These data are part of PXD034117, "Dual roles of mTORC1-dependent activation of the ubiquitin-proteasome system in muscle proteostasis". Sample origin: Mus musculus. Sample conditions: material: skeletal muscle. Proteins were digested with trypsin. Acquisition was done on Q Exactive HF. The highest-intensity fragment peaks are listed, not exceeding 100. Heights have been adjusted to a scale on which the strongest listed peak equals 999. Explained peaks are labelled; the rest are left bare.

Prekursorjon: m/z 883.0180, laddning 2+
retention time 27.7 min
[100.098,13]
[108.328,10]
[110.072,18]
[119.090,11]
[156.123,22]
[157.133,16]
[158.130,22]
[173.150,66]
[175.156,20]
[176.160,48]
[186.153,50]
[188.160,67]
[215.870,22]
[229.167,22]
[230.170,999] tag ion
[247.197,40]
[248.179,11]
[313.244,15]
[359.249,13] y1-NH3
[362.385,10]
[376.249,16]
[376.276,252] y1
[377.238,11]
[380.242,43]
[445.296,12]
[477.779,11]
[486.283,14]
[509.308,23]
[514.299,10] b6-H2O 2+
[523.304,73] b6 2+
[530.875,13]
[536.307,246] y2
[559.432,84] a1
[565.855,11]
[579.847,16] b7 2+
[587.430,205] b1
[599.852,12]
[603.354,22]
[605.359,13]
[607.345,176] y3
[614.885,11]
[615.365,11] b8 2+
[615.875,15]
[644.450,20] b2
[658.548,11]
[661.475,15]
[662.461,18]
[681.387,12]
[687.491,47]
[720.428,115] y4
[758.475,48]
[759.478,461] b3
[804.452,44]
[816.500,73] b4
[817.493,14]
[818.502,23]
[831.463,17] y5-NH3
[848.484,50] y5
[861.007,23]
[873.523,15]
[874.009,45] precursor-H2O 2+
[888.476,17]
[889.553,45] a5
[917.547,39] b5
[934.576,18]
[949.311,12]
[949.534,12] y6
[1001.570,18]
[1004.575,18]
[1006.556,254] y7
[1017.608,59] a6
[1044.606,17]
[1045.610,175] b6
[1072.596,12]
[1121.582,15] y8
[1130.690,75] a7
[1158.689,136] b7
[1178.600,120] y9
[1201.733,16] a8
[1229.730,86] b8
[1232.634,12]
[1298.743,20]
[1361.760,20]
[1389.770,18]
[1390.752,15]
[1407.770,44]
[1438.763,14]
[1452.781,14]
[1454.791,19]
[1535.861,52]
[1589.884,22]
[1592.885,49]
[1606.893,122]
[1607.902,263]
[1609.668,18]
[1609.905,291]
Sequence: [+229.1629]-K[+229.1629]GDGTQLAC[+57.0215]K[+229.1629] - 0.99
Modified residues: a TMT 6/10/11-plex tag on the N-terminus, a TMT 6/10/11-plex tag on K1, carbamidomethylation on C9 and a TMT 6/10/11-plex tag on K10; Chemical formula: C67[13C]12H136N17[15N]3O22S; Theoretical neutral mass: 1764.0172 Da; Error: +2.4 ppm; Share of listed intensity explained: 65%; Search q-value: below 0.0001; From protein: Titin (Ttn, A2ASS6); Residues: 5201-5210; Species: Mus musculus; Observed mass: 1764.021 Da; Order taken from the database: none